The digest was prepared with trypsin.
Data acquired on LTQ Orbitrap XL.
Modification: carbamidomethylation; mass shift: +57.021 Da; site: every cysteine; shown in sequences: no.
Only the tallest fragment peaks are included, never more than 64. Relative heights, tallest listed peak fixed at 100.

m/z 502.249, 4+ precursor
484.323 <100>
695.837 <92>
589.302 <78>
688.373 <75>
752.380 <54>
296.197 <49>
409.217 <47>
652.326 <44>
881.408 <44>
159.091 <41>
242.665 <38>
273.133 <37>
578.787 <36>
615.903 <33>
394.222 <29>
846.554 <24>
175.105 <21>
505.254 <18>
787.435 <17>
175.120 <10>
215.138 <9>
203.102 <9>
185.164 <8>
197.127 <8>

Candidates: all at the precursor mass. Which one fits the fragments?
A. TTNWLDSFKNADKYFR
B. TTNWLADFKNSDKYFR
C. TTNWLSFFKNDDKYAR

Candidate C. Count of matched b and y ions: 4 for A, 4 for B and 9 for C.

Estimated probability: 99%
Marked peaks:
175.120	y1
409.217	y3
881.408	y7
505.254	y8++
578.787	y9++
652.326	y10++
695.837	y11++
752.380	y12++
203.102	b2
175.105	a2
159.091	W immonium